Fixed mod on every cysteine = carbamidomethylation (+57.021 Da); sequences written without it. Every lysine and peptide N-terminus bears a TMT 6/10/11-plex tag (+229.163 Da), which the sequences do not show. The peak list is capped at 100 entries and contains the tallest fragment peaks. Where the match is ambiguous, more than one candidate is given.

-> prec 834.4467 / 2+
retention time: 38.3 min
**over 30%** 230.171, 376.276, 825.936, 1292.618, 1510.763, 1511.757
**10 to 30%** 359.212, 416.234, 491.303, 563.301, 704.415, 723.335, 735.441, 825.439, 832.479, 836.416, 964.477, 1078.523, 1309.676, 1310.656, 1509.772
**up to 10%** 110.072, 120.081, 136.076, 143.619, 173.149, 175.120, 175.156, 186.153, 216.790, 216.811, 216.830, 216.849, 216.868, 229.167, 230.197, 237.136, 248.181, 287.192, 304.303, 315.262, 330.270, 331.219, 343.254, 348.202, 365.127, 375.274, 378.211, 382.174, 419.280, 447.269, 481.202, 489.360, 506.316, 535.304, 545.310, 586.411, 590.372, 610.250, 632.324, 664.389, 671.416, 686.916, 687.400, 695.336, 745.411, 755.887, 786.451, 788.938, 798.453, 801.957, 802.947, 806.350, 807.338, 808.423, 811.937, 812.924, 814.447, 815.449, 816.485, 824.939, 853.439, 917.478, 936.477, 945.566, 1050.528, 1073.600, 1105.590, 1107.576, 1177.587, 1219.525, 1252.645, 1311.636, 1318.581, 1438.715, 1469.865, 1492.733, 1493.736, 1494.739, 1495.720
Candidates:
* EGFCLQNVDK [99%]
PTMs: only the fixed ones; Formula: C67[13C]8H120N16[15N]2O22S; Theoretical neutral mass: 1666.8754 Da; Matched intensity: 61%; Bonds covered: 9 of 9; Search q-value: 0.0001; Organism: Rattus norvegicus; Measured neutral mass: 1666.879 Da; Order taken from the database: none
Peak assignments: 120.081 is imm F; 230.171 is whole tag; 331.219 is a1; 359.212 is b1; 365.127 is int GFC; 376.276 is y1; 416.234 is b2; 491.303 is y2; 535.304 is a3; 563.301 is b3; 590.372 is y3; 695.336 is a4; 704.415 is y4; 723.335 is b4; 808.423 is a5; 815.449 is y5-NH3; 825.439 is precursor-H2O(2+); 825.936 is precursor-NH3(2+); 832.479 is y5; 836.416 is b5; 936.477 is a6; 945.566 is y6; 964.477 is b6; 1050.528 is a7; 1078.523 is b7; 1105.590 is y7; 1177.587 is b8; 1252.645 is y8; 1292.618 is b9; 1309.676 is y9

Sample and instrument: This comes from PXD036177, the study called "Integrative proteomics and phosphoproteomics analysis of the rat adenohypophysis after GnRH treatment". The sample was prepared from Rattus norvegicus. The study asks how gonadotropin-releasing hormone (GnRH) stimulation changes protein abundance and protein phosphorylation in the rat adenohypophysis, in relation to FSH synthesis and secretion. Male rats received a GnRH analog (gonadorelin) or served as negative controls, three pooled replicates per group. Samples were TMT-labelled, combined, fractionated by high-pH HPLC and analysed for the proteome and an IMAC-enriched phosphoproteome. Protease for the digest: trypsin. Spectra from Q Exactive HF, fragmentation method HCD.